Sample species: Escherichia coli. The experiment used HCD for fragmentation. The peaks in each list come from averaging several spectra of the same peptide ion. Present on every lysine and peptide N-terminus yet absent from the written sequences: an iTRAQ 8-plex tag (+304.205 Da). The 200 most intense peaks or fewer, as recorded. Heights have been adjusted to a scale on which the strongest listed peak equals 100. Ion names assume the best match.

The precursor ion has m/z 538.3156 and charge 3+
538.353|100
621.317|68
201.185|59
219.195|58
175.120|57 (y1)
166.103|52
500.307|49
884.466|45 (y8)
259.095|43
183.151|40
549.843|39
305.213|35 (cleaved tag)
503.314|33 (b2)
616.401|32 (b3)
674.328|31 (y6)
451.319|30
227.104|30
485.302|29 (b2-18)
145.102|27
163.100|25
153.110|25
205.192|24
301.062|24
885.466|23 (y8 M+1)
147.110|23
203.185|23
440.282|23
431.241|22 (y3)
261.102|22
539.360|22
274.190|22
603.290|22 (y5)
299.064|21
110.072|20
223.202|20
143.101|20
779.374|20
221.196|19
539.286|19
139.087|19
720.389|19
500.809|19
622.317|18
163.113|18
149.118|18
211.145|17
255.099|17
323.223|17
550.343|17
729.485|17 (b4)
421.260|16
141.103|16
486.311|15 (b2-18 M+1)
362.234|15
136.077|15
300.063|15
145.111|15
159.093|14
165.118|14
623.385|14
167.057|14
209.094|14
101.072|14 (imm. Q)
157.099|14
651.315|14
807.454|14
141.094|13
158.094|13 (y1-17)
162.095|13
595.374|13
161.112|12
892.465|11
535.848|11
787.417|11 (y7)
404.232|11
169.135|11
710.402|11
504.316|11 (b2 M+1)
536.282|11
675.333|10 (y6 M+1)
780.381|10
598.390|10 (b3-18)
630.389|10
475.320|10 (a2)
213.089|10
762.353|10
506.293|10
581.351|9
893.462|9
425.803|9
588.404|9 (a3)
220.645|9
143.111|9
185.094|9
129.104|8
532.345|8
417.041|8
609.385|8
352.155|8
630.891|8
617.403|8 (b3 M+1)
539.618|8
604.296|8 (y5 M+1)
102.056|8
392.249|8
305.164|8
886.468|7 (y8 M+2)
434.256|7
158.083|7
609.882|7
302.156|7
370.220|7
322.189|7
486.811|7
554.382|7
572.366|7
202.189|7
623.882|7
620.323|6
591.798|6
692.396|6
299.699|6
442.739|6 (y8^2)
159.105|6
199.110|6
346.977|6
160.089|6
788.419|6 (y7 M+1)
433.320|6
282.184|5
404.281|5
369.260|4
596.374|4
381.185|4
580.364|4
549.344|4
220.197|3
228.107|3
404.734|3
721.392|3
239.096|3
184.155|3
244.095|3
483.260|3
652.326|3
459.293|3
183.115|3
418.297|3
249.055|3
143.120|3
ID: PTILPLAGDQQR - 99%
Intensity explained: 21%
Cleavages seen: 8 of 11
Source protein: ATP phosphoribosyltransferase (hisG, P60757)